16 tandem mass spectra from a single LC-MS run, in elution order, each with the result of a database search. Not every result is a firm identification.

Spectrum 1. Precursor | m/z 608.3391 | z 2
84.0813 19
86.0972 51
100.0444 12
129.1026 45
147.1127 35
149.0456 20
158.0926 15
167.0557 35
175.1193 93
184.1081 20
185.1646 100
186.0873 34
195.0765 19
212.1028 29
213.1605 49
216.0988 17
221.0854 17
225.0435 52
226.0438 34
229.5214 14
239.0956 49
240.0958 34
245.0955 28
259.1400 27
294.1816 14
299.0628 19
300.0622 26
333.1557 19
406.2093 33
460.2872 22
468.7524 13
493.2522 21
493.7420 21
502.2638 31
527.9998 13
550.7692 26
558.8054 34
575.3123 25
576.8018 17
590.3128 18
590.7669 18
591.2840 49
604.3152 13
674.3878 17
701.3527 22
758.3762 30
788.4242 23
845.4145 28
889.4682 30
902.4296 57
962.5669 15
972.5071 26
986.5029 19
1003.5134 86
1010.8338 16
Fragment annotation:
ion	m/z
y(1) +K	147.1127
y(4) +GKQ	460.2872
y(5) +D	575.3123
y(6) +V	674.3878
y(7) +N	788.4242
y(8) +T	889.4682
y(9) +N	1003.5134
y(9)²⁺	502.2638
y(10)²⁺ +L	558.8054
b(2) +VL	213.1605
y(1)-H2O	129.1026
y(9)-NH3	986.5029
y(9)-H2O²⁺	493.2522
y(9)-NH3²⁺	493.7420
a(2)	185.1646
imm K-NH3	84.0813
imm L/I	86.0972
Proposed sequence: VLNTNVDGKQK
Conf.: very strong, 99%
Lower-ranked matches: nothing close
Theoretical neutral mass: 1214.6619 Da
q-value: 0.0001
Apparently also in the isolation window: NPTGSGPQSVDR [z=2] - y(1) 175.1193, b(2) 212.1028, y(6) 701.3527, y(7) 758.3762, y(8) 845.4145, y(9) 902.4296

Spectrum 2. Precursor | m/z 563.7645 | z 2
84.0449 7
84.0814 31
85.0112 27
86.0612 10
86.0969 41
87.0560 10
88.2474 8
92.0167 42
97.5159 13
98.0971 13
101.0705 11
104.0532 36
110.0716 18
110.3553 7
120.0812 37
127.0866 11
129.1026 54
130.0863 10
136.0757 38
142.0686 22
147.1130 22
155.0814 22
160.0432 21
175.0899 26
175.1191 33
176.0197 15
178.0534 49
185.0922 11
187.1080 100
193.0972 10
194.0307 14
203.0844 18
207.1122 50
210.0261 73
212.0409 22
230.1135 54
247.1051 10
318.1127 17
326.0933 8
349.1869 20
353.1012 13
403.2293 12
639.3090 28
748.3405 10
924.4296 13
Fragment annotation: no assignments
Proposed sequence: unidentified

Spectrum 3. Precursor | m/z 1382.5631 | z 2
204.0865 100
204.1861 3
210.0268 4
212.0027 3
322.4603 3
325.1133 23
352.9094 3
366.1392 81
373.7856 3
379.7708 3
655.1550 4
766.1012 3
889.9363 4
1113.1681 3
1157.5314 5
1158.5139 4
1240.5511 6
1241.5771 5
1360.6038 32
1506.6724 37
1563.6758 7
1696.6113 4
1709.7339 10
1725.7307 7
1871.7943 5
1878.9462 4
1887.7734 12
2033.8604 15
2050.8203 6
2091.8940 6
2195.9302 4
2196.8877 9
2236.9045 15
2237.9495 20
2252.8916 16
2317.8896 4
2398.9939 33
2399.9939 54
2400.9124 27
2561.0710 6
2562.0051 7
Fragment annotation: no assignments
Proposed sequence: no confident match

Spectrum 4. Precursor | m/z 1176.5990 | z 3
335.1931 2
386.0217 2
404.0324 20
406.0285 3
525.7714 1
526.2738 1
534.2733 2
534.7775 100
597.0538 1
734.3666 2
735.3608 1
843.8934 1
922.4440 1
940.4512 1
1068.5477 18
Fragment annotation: no assignments
Proposed sequence: unassigned

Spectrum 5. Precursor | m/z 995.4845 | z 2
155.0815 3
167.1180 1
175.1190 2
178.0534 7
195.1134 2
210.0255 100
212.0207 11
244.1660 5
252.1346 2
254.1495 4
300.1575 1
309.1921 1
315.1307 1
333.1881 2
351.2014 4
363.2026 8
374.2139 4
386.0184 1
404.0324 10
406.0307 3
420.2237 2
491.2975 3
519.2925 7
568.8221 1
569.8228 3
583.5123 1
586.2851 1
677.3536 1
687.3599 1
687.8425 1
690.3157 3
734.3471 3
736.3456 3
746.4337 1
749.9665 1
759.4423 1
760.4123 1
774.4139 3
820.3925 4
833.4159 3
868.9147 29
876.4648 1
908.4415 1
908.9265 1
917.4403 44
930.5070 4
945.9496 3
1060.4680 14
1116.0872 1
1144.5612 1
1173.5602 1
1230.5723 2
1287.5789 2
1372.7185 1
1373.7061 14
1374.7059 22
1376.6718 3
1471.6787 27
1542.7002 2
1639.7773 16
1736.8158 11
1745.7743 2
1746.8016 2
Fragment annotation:
ion	m/z
y(1) +R	175.1190
y(3) +QA	374.2139
y(6) +NSD	690.3157
y(10)	1060.4680
y(11) +L	1173.5602
y(12) +G	1230.5723
y(13) +G	1287.5789
y(15) +PS	1471.6787
y(15)²⁺	736.3456
y(16) +A	1542.7002
y(17) +P	1639.7773
y(17)²⁺	820.3925
y(18) +P	1736.8158
y(18)²⁺	868.9147
y(19)²⁺ +P	917.4403
y(20)²⁺ +G	945.9496
b(3) +VGP	254.1495
b(4) +P	351.2014
b(6) +PA	519.2925
b(11)	930.5070
y(19)-H2O²⁺	908.4415
y(19)-NH3²⁺	908.9265
b(4)-H2O	333.1881
a(6)	491.2975
internal GP	155.0815
internal PP-CO	167.1180
internal PP	195.1134
internal GPP	252.1346
internal DQA	315.1307
internal PPPA	363.2026
Proposed sequence: VGPPPAPSGGLPGTDNSDQAR
Conf.: very strong, 99%
Lower-ranked matches: nothing close
Theoretical neutral mass: 1988.9552 Da
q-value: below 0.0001

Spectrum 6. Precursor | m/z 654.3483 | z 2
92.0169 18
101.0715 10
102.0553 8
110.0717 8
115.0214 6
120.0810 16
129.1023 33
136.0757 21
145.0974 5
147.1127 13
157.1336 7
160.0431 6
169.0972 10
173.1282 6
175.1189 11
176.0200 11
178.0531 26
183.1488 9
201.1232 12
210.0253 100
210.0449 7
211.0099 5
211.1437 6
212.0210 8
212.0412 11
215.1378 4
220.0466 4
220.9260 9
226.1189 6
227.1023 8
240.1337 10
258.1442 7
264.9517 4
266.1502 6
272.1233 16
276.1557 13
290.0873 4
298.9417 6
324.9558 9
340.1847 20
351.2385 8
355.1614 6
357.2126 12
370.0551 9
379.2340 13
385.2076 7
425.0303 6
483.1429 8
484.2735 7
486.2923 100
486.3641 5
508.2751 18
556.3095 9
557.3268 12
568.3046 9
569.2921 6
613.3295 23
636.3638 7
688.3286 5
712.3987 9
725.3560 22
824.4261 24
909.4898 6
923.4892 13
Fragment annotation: no assignments
Proposed sequence: unassigned

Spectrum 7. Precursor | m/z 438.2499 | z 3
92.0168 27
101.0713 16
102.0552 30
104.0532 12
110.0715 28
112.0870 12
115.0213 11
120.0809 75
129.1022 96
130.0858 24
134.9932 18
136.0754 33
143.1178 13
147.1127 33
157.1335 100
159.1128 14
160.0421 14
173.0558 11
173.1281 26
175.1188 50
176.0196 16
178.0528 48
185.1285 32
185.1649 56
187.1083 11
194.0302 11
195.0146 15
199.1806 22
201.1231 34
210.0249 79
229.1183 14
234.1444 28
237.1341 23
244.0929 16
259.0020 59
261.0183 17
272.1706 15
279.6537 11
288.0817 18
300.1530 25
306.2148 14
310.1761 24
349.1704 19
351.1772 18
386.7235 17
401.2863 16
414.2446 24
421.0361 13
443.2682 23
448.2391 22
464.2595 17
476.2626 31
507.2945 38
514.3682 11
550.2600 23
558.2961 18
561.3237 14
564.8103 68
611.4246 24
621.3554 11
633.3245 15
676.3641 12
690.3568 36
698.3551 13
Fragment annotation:
ion	m/z
y(1) +R	175.1188
y(7)²⁺	386.7235
y(8)²⁺ +L	443.2682
y(9)²⁺ +Q	507.2945
y(10)²⁺ +D	564.8103
y(11)²⁺ +L	621.3554
b(2) +AL	185.1285
b(3) +D	300.1530
a(2)	157.1335
imm Q	101.0713
imm R-NH3	112.0870
Proposed sequence: ALDQLGVGDRLR
Conf.: very strong, 99%
Lower-ranked matches: nothing close
Theoretical neutral mass: 1311.7259 Da
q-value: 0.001

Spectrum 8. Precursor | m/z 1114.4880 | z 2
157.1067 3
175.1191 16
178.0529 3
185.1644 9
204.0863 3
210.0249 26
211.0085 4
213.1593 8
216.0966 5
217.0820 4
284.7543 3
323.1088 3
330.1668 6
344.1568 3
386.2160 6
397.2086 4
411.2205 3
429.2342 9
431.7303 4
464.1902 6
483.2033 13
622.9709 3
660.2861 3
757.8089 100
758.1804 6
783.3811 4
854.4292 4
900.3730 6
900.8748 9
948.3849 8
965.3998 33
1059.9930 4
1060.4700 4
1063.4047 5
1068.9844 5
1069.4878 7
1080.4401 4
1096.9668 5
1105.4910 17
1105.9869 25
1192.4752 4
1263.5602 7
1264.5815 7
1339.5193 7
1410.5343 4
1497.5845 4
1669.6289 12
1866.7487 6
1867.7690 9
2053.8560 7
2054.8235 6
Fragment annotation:
ion	m/z
y(1) +R	175.1191
y(3) +C(+57.02)E	464.1902
y(7)	965.3998
y(8) +D	1080.4401
y(12)²⁺	757.8089
y(15)²⁺ +LGD	900.3730
b(2) +VI	213.1593
b(4) +SE	429.2342
b(12)	1263.5602
b(18)	2053.8560
y(1)-H2O	157.1067
y(5)-NH3	660.2861
y(7)-NH3	948.3849
y(8)-NH3	1063.4047
y(10)-NH3	1339.5193
y(11)-NH3	1410.5343
y(12)-NH3	1497.5845
y(14)-NH3	1669.6289
b(4)-H2O	411.2205
b(8)-H2O	783.3811
b(9)-H2O	854.4292
a(2)	185.1644
precursor-H2O²⁺	1105.4910
precursor-NH3²⁺	1105.9869
internal SE	217.0820
internal ISE	330.1668
y(15)²⁺ 13C	900.8748
Proposed sequence: VISELGDSAFEDQC(+57.02)GRC(+57.02)ER
Conf.: strong, 90%
Lower-ranked matches: nothing close
Theoretical neutral mass: 2226.9634 Da
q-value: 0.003

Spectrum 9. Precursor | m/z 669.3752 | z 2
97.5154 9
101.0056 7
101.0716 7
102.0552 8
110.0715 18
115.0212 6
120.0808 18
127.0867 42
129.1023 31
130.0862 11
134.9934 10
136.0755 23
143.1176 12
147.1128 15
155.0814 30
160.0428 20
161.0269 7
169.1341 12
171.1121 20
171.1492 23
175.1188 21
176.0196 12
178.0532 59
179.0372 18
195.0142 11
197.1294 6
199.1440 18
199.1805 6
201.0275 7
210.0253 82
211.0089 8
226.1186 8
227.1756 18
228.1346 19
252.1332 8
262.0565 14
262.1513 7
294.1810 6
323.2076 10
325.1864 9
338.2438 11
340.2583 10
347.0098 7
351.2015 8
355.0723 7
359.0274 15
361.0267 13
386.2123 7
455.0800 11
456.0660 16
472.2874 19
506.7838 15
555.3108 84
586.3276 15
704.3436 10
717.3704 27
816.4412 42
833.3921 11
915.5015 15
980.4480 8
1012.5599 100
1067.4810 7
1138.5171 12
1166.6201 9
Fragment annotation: no assignments
Proposed sequence: unknown
Part of the spectrum fits: VAGPPVVMNPISR [z=2] - b(2) 171.1121, y(1) 175.1188, b(3) 228.1346, y(2) 262.1513, b(4) 325.1864, y(4) 472.2874, y(5) 586.3276, y(6) 717.3704, y(7) 816.4412, y(9) 1012.5599

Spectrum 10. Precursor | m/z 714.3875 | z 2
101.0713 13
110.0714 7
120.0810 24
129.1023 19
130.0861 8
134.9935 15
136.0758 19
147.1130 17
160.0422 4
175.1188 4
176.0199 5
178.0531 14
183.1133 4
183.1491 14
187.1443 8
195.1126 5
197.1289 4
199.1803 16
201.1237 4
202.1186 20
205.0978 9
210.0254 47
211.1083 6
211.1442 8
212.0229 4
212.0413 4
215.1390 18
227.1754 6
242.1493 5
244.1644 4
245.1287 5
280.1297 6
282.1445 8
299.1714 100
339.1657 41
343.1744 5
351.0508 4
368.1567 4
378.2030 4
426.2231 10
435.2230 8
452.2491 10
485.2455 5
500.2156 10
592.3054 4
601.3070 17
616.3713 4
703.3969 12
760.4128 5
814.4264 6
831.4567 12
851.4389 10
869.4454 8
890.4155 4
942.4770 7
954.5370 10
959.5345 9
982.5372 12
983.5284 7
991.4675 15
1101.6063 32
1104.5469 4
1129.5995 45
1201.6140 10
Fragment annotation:
ion	m/z
y(1) +R	175.1188
y(7)	890.4155
y(8) +T	991.4675
y(9) +L	1104.5469
y(10) +P	1201.6140
y(10)²⁺	601.3070
b(2) +LI	227.1754
y(10)-H2O²⁺	592.3054
a(2)	199.1803
imm Q	101.0713
Proposed sequence: LIPLTTEDLEQR
Conf.: moderate, 75%
Lower-ranked matches: nothing close

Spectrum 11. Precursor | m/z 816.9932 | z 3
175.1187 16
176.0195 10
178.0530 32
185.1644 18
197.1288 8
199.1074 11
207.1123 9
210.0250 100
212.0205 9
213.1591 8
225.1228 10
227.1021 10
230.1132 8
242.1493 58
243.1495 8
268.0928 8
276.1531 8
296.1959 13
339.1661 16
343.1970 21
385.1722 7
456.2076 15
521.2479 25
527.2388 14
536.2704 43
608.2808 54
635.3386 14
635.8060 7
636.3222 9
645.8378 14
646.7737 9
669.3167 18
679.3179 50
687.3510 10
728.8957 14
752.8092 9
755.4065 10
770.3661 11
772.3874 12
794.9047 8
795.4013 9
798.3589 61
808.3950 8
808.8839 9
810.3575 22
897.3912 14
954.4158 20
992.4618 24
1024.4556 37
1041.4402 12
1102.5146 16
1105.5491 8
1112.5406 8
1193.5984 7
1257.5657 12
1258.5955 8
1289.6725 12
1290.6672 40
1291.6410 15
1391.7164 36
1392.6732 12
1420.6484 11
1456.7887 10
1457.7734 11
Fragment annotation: no assignments
Proposed sequence: no peptide assigned

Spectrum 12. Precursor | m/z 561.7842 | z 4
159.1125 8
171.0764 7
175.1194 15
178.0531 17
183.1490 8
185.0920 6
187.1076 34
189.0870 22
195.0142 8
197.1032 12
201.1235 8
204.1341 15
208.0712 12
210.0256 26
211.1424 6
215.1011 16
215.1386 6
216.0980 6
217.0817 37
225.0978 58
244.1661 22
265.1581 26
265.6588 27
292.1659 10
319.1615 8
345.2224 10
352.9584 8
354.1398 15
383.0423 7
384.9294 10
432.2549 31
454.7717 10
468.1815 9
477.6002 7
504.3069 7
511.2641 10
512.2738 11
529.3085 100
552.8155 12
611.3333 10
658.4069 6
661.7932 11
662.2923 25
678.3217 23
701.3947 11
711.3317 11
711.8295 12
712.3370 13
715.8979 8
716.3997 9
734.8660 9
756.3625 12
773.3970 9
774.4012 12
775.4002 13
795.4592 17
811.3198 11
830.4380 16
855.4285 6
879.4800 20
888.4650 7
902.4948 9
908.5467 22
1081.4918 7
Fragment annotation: no assignments
Proposed sequence: no confident match

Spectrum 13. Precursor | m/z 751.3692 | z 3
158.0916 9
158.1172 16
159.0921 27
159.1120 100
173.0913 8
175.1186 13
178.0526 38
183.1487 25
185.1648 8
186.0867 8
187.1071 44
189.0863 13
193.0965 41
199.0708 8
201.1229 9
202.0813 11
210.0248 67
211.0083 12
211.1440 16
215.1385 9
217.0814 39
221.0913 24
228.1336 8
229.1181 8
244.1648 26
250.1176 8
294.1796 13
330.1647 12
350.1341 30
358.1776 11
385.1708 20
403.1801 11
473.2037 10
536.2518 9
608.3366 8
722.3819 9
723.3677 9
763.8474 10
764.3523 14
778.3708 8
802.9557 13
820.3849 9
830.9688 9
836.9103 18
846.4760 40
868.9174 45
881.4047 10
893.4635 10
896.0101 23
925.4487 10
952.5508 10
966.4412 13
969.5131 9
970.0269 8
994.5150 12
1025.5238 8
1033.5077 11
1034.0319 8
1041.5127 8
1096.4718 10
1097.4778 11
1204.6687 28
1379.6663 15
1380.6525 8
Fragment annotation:
ion	m/z
y(1) +R	175.1186
y(16)²⁺	868.9174
b(7)	778.3708
y(1)-NH3	158.0916
a(2)	185.1648
Proposed sequence: LVTSDDFFASGLNIPGNTNNR
Conf.: very weak, 30%
Lower-ranked matches: nothing close

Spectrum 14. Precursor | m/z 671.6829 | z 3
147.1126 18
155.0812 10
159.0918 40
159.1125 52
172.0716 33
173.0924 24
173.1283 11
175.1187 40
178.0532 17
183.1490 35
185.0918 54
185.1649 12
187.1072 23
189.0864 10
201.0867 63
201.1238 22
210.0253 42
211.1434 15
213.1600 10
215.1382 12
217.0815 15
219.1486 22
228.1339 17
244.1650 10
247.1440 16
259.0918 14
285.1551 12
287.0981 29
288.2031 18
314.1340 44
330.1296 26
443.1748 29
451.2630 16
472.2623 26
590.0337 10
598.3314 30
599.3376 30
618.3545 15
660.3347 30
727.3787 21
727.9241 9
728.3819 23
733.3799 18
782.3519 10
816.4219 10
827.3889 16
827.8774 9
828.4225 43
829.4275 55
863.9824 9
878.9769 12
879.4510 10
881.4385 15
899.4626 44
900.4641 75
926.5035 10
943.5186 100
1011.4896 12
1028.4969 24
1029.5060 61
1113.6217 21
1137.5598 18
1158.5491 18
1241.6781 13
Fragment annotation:
ion	m/z
y(1) +K	147.1126
y(5)	618.3545
y(6) +D	733.3799
y(8) +PI	943.5186
y(8)²⁺	472.2623
y(10) +GL	1113.6217
y(11) +Q	1241.6781
y(15)²⁺	863.9824
b(2) +NG	172.0716
b(3) +D	287.0981
internal VQG	285.1551
imm W	159.0918
Proposed sequence: NGDWSIVQGLPIDEVSRK
Conf.: strong, 90%
Lower-ranked matches: nothing close
Theoretical neutral mass: 2012.0327 Da
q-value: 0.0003

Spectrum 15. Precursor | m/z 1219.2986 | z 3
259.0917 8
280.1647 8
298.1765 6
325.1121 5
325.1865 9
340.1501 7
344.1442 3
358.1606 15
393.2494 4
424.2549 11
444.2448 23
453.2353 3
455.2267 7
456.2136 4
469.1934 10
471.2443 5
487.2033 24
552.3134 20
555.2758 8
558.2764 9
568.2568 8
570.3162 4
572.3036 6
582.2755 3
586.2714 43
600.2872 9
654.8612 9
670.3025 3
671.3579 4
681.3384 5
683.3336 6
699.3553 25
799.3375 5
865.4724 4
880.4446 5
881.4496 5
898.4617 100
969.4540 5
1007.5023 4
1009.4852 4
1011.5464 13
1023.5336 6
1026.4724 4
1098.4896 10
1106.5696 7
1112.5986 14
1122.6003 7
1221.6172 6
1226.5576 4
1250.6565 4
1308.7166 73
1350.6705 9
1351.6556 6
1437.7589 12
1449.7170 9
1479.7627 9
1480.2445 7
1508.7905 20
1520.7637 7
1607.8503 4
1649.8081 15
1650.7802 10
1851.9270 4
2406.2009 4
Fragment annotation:
ion	m/z
y(4)	444.2448
y(5) +Q	572.3036
y(8) +PTQ	898.4617
y(9) +I	1011.5464
y(10) +T	1112.5986
y(12) +PV	1308.7166
y(12)²⁺	654.8612
y(13) +E	1437.7589
y(14) +A	1508.7905
y(15) +V	1607.8503
y(17) +DE	1851.9270
y(22)	2406.2009
b(3) +EVE	358.1606
b(4) +E	487.2033
b(5) +V	586.2714
b(6) +I	699.3553
b(9) +PQV	1023.5336
b(10) +V	1122.6003
b(11) +Q	1250.6565
y(5)-NH3	555.2758
y(6)-NH3	683.3336
y(8)-H2O	880.4446
b(3)-H2O	340.1501
b(4)-H2O	469.1934
b(5)-H2O	568.2568
b(6)-H2O	681.3384
a(5)	558.2764
a(6)	671.3579
internal EE	259.0917
internal PVT-H2O	280.1647
internal PVT	298.1765
internal PQV	325.1865
internal VDE	344.1442
internal PQVV	424.2549
internal PTQQ	455.2267
internal EEVI	471.2443
internal PQVVQ	552.3134
internal PTEQVD	670.3025
y(8)-H2O 13C	881.4496
Proposed sequence: EVEEVIPQVVQPTEQVDEVAEPVTIPTQQPEAK
Conf.: strong, 90%
Lower-ranked matches: nothing close
Theoretical neutral mass: 3654.8516 Da
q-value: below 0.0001
Organism: Arabidopsis thaliana

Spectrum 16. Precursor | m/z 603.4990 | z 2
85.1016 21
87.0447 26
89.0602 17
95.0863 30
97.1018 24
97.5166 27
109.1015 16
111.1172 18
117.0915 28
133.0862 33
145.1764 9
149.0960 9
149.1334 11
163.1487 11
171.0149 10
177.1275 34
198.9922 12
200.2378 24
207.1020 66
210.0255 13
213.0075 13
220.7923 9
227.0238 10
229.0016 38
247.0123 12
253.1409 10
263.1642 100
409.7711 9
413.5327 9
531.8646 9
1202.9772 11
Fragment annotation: no assignments
Proposed sequence: unknown

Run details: This one is from Arabidopsis thaliana. GFP-AGO1 was immunoprecipitated from Arabidopsis seedlings after 1 h heat stress at 37°C and its interacting proteins were identified by mass spectrometry. Enrichment was measured against Col-0 and GFP-only control IPs. The digesting enzyme was trypsin. Instrument of acquisition: Q Exactive Plus.